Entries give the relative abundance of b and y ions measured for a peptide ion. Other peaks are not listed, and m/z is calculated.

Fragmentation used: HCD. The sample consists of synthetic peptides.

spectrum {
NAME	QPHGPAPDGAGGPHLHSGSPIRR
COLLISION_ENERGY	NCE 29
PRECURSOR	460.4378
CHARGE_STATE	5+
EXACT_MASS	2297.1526
457.585 : 999 = y13+++
500.271 : 949 = y15+++
685.874 : 839 = y13++
538.613 : 719 = y16+++
749.903 : 440 = y15++
455.254 : 420 = y8++
511.796 : 390 = y9++
481.264 : 380 = y14+++
570.964 : 380 = y17+++
807.416 : 380 = y16++
363.178 : 340 = b3
628.852 : 280 = y11++
419.571 : 240 = y11+++
588.289 : 240 = b6
386.725 : 220 = y7++
657.363 : 220 = y12++
175.119 : 190 = y1
438.578 : 190 = y12+++
721.392 : 190 = y14++
580.326 : 160 = y10++
387.220 : 150 = y10+++
420.199 : 130 = b4
226.119 : 100 = b2
259.130 : 60 = b5++
271.182 : 60 = y4++
772.442 : 60 = y7
343.209 : 50 = y6++
}

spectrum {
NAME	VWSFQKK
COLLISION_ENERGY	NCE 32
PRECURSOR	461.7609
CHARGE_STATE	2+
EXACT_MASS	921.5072
637.367 : 999 = y5
823.446 : 350 = y6
412.227 : 180 = y6++
286.155 : 170 = b2
275.208 : 160 = y2
147.113 : 110 = y1
550.335 : 110 = y4
403.266 : 70 = y3
373.187 : 20 = b3
}

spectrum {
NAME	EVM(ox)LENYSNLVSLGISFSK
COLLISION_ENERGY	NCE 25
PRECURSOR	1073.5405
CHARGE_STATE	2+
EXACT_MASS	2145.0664
838.467 : 999 = y8
468.245 : 687 = y4
638.351 : 640 = y6
1251.694 : 593 = y12
1528.801 : 515 = y14
937.535 : 375 = y9
1414.758 : 343 = y13
376.154 : 312 = b3
751.435 : 312 = y7
895.387 : 219 = b7
1164.662 : 219 = y11
1657.843 : 203 = y15
1209.546 : 187 = b10
1050.619 : 172 = y10
1308.614 : 172 = b11
234.145 : 140 = y2
381.213 : 140 = y3
489.238 : 140 = b4
1770.927 : 140 = y16
618.280 : 125 = b5
581.329 : 62 = y5
959.485 : 62 = y17++
732.323 : 47 = b6
229.118 : 31 = b2
}

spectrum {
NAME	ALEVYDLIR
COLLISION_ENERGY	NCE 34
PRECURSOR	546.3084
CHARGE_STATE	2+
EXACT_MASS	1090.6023
679.377 : 999 = y5
907.488 : 989 = y7
778.446 : 749 = y6
185.128 : 739 = b2
401.287 : 410 = y3
516.314 : 360 = y4
314.171 : 320 = b3
175.119 : 270 = y1
288.203 : 100 = y2
340.192 : 40 = y5++
413.239 : 30 = b4
1020.572 : 20 = y8
}

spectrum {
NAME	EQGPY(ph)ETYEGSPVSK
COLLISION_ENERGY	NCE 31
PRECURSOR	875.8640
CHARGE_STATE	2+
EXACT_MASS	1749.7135
718.803 : 999 = y12++
430.266 : 829 = y4
747.313 : 619 = y13++
574.320 : 539 = y6
234.145 : 460 = y2
866.425 : 420 = y8
967.473 : 410 = y9
703.362 : 360 = y7
1096.516 : 250 = y10
1493.620 : 170 = y13
147.113 : 130 = y1
517.298 : 130 = y5
1339.545 : 90 = y11
1436.598 : 90 = y12
258.108 : 80 = b2
333.213 : 30 = y3
315.130 : 20 = b3
}